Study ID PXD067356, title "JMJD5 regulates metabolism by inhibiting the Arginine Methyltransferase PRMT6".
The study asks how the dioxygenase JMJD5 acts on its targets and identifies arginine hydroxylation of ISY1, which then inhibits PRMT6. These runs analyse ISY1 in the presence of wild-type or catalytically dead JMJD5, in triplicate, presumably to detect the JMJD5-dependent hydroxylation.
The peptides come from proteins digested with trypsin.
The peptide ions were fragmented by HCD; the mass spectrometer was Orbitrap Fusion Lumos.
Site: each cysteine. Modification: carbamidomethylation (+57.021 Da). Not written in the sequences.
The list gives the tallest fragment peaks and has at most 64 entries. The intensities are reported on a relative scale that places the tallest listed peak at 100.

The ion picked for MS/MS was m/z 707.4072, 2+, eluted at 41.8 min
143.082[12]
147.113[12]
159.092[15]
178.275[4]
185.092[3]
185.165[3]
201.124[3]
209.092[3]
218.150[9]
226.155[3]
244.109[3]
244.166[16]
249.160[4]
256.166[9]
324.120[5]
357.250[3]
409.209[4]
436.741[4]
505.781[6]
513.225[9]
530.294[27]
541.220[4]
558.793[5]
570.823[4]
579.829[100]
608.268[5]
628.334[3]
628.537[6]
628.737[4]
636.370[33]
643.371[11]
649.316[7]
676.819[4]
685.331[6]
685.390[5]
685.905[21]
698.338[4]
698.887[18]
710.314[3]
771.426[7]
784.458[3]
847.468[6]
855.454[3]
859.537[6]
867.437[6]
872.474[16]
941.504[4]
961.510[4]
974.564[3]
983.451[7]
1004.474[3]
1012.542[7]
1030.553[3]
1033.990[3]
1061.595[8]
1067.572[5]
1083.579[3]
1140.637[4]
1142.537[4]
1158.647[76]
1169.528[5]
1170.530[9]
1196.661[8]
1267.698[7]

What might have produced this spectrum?
(carb)-VLPSDTLRSALAK [highly likely, 85%]

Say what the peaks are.
143.082 (b1), 147.113 (y1), 185.092 (int PS), 201.124 (y2-17), 218.150 (y2), 256.166 (b2), 570.823 (y11-18^2), 579.829 (y11^2), 636.370 (y12^2), 698.887 (p-17^2), 859.537 (y8), 974.564 (y9), 1012.542 (b9), 1061.595 (y10), 1083.579 (b10), 1140.637 (y11-18), 1158.647 (y11), 1196.661 (b11), 1267.698 (b12)

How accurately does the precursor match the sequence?
The calculated value is m/z 707.4066, and the resulting error is +0.8 ppm.

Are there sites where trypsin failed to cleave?
n = 1; after R8.

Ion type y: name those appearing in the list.
y1, y2, y8, y9, y10, y11 and y12.

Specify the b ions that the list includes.
b1, b2, b9, b10, b11 and b12.